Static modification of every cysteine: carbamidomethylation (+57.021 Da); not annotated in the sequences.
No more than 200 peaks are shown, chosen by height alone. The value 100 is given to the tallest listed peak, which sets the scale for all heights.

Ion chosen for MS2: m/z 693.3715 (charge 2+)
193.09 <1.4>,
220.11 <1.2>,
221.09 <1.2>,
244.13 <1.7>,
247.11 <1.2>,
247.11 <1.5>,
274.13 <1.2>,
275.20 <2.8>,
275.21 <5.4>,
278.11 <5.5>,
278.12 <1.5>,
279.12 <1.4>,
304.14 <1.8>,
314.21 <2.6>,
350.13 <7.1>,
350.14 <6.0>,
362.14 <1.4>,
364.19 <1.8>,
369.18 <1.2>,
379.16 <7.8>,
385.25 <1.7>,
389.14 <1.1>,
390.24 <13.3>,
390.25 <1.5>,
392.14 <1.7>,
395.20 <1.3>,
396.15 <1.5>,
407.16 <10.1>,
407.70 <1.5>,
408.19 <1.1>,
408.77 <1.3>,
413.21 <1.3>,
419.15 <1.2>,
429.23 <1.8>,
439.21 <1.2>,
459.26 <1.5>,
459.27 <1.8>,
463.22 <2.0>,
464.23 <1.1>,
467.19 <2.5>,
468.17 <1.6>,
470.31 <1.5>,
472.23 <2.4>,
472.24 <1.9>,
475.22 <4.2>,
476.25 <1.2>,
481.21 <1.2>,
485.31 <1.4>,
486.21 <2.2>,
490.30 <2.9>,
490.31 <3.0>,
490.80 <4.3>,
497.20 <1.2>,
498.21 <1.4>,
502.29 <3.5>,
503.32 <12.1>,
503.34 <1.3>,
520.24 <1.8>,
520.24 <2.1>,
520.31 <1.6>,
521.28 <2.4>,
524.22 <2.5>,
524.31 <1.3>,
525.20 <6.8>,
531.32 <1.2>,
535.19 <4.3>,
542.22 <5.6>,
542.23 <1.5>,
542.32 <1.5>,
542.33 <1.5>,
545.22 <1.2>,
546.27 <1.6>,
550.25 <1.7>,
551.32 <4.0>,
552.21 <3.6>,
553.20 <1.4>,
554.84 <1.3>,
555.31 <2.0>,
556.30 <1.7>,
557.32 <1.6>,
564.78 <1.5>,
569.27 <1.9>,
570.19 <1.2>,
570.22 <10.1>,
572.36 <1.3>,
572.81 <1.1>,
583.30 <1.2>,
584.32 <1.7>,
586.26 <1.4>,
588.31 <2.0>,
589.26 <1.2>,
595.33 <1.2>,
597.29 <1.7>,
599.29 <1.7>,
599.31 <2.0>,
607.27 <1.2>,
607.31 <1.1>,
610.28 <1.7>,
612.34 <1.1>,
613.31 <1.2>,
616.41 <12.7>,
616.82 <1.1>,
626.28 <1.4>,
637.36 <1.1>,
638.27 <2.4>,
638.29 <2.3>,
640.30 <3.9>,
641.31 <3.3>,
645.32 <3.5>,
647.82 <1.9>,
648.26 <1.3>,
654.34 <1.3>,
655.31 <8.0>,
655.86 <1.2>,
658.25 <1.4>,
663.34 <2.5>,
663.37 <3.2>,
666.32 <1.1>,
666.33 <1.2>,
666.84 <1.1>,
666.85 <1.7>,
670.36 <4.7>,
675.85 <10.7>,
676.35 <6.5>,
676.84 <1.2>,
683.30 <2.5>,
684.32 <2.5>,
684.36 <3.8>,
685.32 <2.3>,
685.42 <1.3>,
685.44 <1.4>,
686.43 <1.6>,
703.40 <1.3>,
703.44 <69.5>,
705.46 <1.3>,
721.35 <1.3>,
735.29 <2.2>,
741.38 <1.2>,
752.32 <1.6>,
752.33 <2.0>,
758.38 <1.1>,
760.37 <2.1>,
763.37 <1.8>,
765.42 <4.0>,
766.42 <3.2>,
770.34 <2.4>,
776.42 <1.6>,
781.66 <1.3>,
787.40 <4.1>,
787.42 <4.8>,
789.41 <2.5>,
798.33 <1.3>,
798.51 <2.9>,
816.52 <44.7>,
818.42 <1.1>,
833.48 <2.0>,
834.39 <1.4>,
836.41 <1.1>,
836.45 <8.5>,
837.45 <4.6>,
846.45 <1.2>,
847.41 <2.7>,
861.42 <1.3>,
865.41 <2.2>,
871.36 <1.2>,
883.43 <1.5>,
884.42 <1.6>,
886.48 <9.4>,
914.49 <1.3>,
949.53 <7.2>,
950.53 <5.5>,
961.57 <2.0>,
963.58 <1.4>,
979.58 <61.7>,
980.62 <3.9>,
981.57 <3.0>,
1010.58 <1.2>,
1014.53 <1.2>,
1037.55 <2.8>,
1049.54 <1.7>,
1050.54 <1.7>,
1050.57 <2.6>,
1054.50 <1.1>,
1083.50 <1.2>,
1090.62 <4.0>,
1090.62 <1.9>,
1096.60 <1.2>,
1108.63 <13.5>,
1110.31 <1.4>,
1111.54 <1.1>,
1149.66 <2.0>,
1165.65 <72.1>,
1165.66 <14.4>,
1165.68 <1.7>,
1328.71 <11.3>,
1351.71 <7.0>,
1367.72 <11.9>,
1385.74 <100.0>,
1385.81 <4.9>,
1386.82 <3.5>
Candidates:
1. GYGEYISLLDKK | 99%
Mods: none
Calculated mass: 1384.7238 Da
Error: +3.3 ppm
Intensity explained: 57%
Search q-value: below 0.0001
From protein: Multifunctional fusion protein (msrB, A0A3M7LAR2)
Location: 355-366
Protein's organism: Chryseobacterium nematophagum
Residues the ladder does not order: none
Peak identities: 193.09 = a2, 221.09 = b2, 244.13 = internal DK, 275.21 = y2, 278.12 = b3, 314.21 = internal ISL, 350.14 = internal YGE, 364.19 = internal YIS, 379.16 = a4, 389.14 = b4-H2O, 390.24 = y3, 407.16 = b4, 408.77 = y7²⁺, 429.23 = internal SLLD, 463.22 = internal GEYI, 464.23 = internal GEYI 13C, 485.31 = y4-H2O, 490.30 = y8²⁺, 503.32 = y4, 542.22 = a5, 552.21 = b5-H2O, 570.22 = b5, 616.41 = y5, 655.86 = y11-H2O²⁺, 684.36 = precursor-H2O²⁺, 685.42 = y6-H2O, 703.44 = y6, 752.33 = b7-H2O, 770.34 = b7, 798.51 = y7-H2O, 816.52 = y7, 865.41 = b8-H2O, 961.57 = y8-H2O, 979.58 = y8, 1090.62 = y9-H2O, 1108.63 = y9, 1111.54 = b10, 1165.65 = y10, 1328.71 = y11, 1385.74 = precursor
Probably co-isolated: STFYVGAFVEHK, charge 2, m/z 692.85; its peaks: 413.21 = y3, 655.31 = b6, 886.48 = y8, 1049.54 = y9

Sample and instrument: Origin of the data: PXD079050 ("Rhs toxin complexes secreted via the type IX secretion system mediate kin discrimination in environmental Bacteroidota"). Sample organism: Chryseobacterium nematophagum. Recorded for this sample: material: culture supernatant (secreted proteins); time: overnight culture; extract: TCA precipitation. Proteolysis was carried out with trypsin. Which instrument? timsTOF HT.